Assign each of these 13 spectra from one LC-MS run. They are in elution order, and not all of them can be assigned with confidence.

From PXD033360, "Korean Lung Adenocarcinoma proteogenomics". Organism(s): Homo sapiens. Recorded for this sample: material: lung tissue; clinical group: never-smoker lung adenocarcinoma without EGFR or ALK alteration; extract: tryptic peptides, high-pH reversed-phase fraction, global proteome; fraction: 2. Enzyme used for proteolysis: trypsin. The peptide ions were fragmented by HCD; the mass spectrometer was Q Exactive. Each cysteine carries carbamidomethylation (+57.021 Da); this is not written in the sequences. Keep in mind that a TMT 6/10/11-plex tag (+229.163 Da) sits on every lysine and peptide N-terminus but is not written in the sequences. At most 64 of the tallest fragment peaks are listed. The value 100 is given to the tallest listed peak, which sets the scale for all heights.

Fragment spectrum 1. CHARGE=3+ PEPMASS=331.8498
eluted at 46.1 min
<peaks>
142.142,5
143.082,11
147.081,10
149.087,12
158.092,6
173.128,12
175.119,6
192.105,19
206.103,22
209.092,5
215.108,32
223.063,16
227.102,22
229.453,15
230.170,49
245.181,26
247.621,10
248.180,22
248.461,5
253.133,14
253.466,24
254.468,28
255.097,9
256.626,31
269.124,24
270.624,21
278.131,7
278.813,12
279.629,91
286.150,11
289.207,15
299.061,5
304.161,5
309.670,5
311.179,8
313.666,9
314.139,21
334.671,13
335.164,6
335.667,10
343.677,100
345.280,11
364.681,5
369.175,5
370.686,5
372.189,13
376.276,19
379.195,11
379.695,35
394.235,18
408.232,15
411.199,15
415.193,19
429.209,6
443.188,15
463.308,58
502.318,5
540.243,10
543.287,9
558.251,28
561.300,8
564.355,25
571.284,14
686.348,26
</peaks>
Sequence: unassigned
Precursor neutral mass: 992.528 Da

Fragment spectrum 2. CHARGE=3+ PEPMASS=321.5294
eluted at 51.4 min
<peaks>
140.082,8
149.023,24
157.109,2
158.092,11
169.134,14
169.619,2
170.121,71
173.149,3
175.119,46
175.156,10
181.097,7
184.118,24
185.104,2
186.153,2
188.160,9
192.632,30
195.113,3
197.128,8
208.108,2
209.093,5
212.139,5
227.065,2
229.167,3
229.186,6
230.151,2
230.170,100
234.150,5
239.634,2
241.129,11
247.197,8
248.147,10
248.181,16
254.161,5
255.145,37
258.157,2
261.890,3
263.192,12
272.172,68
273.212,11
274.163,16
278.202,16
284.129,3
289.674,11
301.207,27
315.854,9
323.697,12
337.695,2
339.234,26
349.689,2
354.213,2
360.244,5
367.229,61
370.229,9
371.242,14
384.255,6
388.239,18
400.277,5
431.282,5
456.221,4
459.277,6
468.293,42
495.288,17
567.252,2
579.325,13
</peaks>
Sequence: AHGPVPR (confidence 0.70)
Precursor neutral mass: 961.566 Da
Matched peaks: 157.11 (y1-H2O), 158.09 (y1-NH3), 175.12 (y1), 230.17 (tag ion), 248.15 (b3(2+)), 254.16 (y2-H2O), 255.15 (y2-NH3), 272.17 (y2), 273.21 (a1), 301.21 (b1), 315.85 (precursor-NH3(3+)), 354.21 (y3-NH3), 371.24 (y3), 468.29 (y4), 495.29 (b3)

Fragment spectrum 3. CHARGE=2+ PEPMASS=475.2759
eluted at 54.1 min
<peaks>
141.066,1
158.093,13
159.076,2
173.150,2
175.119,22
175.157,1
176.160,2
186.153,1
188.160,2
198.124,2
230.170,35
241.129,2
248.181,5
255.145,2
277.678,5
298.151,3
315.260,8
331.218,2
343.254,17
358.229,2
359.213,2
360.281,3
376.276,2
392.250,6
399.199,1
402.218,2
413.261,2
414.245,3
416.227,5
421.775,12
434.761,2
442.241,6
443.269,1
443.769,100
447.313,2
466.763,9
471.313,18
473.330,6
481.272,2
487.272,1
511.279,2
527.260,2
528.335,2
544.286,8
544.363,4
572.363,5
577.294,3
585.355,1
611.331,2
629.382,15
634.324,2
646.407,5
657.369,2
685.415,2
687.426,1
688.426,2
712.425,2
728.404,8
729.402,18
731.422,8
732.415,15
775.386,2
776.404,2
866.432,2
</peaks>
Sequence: none found
Precursor neutral mass: 948.537 Da

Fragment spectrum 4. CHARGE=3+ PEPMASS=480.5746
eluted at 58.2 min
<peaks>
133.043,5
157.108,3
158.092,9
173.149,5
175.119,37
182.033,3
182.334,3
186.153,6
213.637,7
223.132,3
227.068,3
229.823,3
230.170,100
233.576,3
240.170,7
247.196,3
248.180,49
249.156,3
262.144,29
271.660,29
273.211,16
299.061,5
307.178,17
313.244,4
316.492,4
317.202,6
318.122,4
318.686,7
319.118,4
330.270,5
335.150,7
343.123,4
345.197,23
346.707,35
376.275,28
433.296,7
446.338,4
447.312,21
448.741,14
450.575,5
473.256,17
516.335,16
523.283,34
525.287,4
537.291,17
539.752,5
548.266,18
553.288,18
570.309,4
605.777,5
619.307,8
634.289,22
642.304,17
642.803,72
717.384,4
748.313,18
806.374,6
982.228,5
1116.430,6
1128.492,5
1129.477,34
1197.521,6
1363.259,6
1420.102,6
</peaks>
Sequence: DQCDKCR (confidence 0.75)
Precursor neutral mass: 1438.702 Da
Matched peaks: 133.04 (Imm-C(cam)), 157.11 (y1-H2O), 158.09 (y1-NH3), 175.12 (y1), 230.17 (tag ion), 317.20 (a1), 318.12 (y2-NH3), 335.15 (y2), 345.20 (b1), 346.71 (y3(2+)), 473.26 (b2), 539.75 (y6-NH3(2+)), 548.27 (y6(2+)), 553.29 (b5(2+)), 748.31 (b4)

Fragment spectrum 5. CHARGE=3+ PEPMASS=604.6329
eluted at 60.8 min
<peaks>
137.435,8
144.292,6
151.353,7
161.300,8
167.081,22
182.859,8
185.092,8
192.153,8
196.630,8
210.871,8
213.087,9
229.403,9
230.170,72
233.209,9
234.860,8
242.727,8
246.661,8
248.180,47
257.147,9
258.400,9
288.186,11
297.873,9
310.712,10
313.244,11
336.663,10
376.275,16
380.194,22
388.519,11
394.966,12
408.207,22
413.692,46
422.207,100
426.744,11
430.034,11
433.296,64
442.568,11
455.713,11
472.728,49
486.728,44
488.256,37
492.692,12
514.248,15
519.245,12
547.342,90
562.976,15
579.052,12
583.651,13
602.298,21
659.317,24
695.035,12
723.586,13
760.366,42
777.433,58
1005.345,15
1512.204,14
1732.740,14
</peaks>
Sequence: unidentified
Precursor neutral mass: 1810.877 Da

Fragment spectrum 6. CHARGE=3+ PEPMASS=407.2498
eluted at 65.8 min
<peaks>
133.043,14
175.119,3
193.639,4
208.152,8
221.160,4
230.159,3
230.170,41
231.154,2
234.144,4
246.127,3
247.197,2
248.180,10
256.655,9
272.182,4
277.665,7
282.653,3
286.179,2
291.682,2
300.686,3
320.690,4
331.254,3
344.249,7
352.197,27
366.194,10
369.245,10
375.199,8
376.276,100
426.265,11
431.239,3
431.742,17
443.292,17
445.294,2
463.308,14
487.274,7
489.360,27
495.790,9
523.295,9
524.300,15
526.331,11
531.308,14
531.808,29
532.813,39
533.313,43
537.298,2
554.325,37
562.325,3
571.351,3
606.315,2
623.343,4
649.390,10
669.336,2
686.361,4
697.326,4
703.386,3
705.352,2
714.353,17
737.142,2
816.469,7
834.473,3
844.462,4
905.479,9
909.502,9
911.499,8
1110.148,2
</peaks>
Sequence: GRGACIK (confidence 0.50)
Precursor neutral mass: 1218.728 Da
Matched peaks: 133.04 (Imm-C(cam)), 230.17 (tag ion), 277.67 (b4-NH3(2+)), 286.18 (b4(2+)), 366.19 (b5(2+)), 376.28 (y1), 426.27 (b2-NH3), 443.29 (b2), 489.36 (y2), 554.33 (b4-NH3), 571.35 (b4), 649.39 (y3), 714.35 (b5-NH3), 816.47 (a6), 844.46 (b6)

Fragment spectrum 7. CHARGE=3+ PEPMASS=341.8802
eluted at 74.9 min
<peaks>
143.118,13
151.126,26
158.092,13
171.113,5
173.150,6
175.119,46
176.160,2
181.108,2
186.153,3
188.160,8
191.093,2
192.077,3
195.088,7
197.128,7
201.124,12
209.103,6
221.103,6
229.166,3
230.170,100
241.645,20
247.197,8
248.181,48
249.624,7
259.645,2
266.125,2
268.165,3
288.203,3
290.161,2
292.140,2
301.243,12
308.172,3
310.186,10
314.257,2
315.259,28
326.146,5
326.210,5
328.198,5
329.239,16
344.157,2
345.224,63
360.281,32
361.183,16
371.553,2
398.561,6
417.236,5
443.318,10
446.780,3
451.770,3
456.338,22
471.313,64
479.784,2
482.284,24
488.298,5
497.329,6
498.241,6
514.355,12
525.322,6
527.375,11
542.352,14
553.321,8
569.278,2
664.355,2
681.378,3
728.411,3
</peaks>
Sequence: LQAHGIR (confidence 0.95)
Chemical formula: C42[13C]4H79N14[15N]O11
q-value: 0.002
Precursor neutral mass: 1022.619 Da
Matched peaks: 143.12 (internal GI-CO), 158.09 (y1-NH3), 171.11 (internal GI), 175.12 (y1), 181.11 (internal AH-CO), 195.09 (internal HG), 209.10 (internal AH), 230.17 (tag ion), 241.65 (y4(2+)), 266.13 (internal AHG), 288.20 (y2), 308.17 (internal HGI), 315.26 (a1), 328.20 (y3-NH3), 345.22 (y3), 443.32 (a2), 471.31 (b2), 482.28 (y4), 514.36 (a3), 525.32 (b3-NH3), 542.35 (b3), 553.32 (y5), 664.36 (y6-NH3), 681.38 (y6)

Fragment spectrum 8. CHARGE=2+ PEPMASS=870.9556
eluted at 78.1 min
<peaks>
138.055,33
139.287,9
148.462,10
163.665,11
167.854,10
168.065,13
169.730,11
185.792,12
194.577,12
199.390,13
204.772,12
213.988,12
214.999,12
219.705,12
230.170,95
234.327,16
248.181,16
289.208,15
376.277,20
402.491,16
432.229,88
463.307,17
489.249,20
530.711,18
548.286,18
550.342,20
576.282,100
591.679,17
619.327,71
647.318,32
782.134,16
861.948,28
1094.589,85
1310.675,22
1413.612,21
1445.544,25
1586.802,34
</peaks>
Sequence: SDGSAPSTSTASSK (confidence 0.90)
Chemical formula: C65[13C]8H123N17[15N]2O29
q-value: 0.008
Precursor neutral mass: 1739.897 Da
Matched peaks: 230.17 (tag ion), 289.21 (a1), 376.28 (y1), 432.23 (b2), 463.31 (y2), 489.25 (b3), 548.29 (a4), 550.34 (y3), 576.28 (b4), 619.33 (a5), 647.32 (b5), 861.95 (precursor-H2O(2+)), 1094.59 (y9)

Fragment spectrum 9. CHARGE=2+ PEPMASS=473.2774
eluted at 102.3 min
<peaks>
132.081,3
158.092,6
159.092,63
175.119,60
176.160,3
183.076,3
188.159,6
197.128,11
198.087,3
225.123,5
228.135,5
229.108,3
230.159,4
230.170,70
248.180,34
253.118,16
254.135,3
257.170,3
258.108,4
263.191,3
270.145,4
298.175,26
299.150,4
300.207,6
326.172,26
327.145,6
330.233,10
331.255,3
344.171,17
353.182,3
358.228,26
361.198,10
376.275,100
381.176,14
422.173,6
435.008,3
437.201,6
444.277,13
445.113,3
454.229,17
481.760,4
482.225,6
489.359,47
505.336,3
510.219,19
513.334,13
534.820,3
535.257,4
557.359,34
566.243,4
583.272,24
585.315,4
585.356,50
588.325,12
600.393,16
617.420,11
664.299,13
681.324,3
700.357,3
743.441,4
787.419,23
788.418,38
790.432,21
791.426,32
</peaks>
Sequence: no confident match
Precursor neutral mass: 944.540 Da

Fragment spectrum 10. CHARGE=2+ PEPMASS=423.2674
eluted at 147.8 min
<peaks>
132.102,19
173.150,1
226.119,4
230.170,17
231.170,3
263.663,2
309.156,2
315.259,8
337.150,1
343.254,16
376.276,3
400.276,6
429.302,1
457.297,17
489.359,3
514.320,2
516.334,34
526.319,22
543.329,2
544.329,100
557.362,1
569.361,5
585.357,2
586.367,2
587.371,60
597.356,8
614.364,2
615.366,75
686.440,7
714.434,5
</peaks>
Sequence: unidentified
Precursor neutral mass: 844.520 Da

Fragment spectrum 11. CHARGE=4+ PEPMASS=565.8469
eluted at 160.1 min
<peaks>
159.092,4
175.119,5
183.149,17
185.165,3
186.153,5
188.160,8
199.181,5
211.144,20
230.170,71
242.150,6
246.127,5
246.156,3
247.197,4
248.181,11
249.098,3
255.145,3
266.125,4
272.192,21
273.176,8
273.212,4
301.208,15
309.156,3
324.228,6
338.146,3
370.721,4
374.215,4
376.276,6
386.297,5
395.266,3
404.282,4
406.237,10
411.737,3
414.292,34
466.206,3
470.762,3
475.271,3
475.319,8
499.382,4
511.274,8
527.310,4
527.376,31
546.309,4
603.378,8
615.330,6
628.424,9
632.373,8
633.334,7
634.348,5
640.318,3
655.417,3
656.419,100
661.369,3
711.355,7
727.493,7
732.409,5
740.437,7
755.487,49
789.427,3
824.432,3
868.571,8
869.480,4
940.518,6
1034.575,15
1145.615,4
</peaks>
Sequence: unknown
Precursor neutral mass: 2259.358 Da

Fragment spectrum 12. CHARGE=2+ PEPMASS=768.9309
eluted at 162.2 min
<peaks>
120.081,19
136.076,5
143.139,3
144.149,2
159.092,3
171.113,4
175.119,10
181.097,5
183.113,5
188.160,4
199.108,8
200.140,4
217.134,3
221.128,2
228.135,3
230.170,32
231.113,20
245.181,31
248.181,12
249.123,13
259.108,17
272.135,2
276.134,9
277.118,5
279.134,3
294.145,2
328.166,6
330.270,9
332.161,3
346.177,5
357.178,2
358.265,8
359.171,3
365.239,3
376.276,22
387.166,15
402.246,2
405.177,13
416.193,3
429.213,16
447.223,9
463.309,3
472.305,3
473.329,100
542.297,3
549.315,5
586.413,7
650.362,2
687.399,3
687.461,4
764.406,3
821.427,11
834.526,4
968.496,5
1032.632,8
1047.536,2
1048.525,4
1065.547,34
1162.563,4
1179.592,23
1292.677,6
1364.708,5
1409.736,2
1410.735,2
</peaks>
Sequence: no reliable match
Precursor neutral mass: 1535.847 Da

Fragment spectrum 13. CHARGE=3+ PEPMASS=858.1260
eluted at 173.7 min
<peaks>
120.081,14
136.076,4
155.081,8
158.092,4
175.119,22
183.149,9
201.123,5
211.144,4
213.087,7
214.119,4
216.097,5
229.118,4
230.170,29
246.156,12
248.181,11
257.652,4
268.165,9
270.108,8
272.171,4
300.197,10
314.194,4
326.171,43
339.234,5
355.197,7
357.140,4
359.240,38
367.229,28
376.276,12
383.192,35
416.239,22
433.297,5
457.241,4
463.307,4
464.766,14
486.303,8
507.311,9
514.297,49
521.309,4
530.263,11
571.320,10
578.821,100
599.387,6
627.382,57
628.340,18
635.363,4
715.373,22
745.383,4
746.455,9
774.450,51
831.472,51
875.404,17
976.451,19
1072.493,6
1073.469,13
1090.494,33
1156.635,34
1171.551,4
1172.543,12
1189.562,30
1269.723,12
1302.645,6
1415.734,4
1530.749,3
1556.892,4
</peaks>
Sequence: no peptide assigned
Precursor neutral mass: 2571.356 Da